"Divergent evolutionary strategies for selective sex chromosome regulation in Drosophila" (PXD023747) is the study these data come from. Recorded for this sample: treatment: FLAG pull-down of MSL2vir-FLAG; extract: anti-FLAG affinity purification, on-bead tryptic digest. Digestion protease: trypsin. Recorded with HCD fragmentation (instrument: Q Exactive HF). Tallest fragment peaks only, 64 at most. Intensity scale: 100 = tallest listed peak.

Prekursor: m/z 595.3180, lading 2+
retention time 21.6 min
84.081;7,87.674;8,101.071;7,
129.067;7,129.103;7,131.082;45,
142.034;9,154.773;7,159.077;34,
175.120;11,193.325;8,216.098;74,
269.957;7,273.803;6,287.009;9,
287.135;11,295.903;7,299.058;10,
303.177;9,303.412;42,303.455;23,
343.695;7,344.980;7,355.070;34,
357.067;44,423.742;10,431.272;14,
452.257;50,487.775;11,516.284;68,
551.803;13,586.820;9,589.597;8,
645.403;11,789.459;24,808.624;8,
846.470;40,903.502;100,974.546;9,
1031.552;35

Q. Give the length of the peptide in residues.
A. 13 amino acid residues.

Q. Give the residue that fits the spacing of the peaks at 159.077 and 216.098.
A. Delta = 57.021; match: glycine (G) (residue mass 57.021).

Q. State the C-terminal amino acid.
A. Arginine, symbol R.

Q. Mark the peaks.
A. {"903.502": "y9", "216.098": "b3", "516.284": "y11(2+)", "452.257": "y9(2+)", "131.082": "a2", "846.470": "y8", "1031.552": "y11", "159.077": "b2", "789.459": "y7", "431.272": "y3", "551.803": "y12(2+)", "487.775": "y10(2+)", "287.135": "b4", "645.403": "y5", "175.120": "y1", "423.742": "y8(2+)", "303.177": "y2", "974.546": "y10", "129.067": "AG internal", "101.071": "imm. Q", "84.081": "imm. K-NH3"}

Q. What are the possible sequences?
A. SAGAGGGSTLKQR, very high, 99%

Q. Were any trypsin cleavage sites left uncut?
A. Yes: after K11 (1 in all).

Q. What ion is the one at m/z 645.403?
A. The m/z 645.403 peak is y5, meaning the last 5 residues (TLKQR), charge 1+.